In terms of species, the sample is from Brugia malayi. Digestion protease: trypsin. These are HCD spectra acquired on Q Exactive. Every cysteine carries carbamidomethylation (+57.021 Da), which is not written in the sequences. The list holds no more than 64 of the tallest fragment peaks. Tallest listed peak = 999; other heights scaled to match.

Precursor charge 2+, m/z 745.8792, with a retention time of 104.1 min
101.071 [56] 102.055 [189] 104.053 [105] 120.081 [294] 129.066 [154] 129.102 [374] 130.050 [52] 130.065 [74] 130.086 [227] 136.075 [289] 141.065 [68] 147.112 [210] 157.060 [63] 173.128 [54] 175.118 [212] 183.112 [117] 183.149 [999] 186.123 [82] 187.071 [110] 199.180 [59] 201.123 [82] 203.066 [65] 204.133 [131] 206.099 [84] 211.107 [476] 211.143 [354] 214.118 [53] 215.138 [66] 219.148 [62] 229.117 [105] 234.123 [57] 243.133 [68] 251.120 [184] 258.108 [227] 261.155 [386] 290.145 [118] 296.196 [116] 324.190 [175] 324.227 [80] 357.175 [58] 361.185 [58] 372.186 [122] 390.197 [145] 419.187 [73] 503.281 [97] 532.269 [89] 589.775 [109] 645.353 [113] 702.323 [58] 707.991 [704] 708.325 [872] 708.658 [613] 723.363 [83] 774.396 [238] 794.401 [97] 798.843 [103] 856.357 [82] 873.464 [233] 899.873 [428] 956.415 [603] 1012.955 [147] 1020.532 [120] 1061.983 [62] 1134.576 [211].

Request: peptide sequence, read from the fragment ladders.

Precursor record: m/z 745.8792 | charge 2+ | neutral mass 1489.744 Da.

With water plus a proton (19.018) as the starting point, the y ladder from the C-terminus reads:
y1 175.118: +156.100 = R
y2 290.145: +115.027 = D
y3 419.187: +129.042 = E
y4 532.269: +113.082 = L/I
y5 645.353: +113.084 = L/I
y6 774.396: +129.043 = E
y7 873.464: +99.068 = V
y8 1020.532: +147.068 = F
y9 1134.576: +114.044 = N
Last y ion to MH+: 356.18 = a gap of unknown composition

The b series goes from the N-terminus, and its starting value is a proton (1.007):
b(n) 129.066: +128.059 = possibly Q, or A + G (order not shown)
b(n) 258.108: +129.042 = E
b(n) 357.175: +99.067 = V

These steps get as far as [gap 128.059]EVNFVELLEDR, leaving the gaps open. L is written for L/I.

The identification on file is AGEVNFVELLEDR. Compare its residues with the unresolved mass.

128.059 = AG (calculated 128.059)
Total: 1489.741 Da calculated, 1489.744 Da from the precursor.

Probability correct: 99%
Annotation: 101.071 a2 | 102.055 immonium E | 120.081 immonium F | 129.066 b2 | 175.118 y1 | 258.108 b3 | 290.145 y2 | 357.175 b4 | 419.187 y3 | 532.269 y4 | 645.353 y5 | 774.396 y6 | 873.464 y7 | 1020.532 y8 | 1134.576 y9